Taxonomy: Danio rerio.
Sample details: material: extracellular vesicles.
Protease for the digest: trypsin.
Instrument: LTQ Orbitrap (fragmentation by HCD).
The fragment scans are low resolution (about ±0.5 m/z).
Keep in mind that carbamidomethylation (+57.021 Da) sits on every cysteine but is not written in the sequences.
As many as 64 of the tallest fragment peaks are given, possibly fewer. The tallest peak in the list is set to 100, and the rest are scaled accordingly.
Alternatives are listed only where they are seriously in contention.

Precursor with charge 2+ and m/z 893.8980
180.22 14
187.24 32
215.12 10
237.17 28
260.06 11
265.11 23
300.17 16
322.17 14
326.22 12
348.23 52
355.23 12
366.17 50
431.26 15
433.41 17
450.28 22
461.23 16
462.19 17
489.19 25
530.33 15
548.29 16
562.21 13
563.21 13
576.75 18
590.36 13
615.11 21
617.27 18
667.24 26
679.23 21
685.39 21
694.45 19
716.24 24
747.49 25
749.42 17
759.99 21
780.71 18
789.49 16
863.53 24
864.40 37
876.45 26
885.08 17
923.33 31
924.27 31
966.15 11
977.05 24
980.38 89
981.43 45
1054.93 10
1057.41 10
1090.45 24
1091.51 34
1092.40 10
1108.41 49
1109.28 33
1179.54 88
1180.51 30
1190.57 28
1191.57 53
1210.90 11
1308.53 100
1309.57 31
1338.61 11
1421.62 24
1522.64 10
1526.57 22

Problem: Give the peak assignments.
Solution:
- a2, 237.17
- b2, 265.11
- b3-H2O, 348.23
- b3, 366.17
- y4, 450.28
- b4-H2O, 461.23
- y9(2+) or b4-NH3, 462.19
- y5-NH3, 548.29
- b5-H2O or y12(2+), 590.36
- b6, 679.23
- b7-H2O, 789.49
- b8, 864.40
- precursor-H2O(2+), 885.08
- y9, 923.33
- y10, 980.38
- y10 M+1, 981.43
- y11-H2O, 1090.45
- y11, 1108.41
- y11 M+1, 1109.28
- y12, 1179.54
- y12 M+1, 1180.51
- y13, 1308.53
- y13 M+1, 1309.57
- y14, 1421.62
- y15, 1522.64

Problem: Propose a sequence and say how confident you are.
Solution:
#1 TYTIEAQGGGDEDGFAR: secure

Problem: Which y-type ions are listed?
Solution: y4, y9, y10, y11, y12, y13, y14 and y15.

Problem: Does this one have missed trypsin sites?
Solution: None were missed.

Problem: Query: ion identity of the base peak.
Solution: That's y13 at m/z 1308.53, in other words the last 13 residues (EAQGGGDEDGFAR), charge 1+.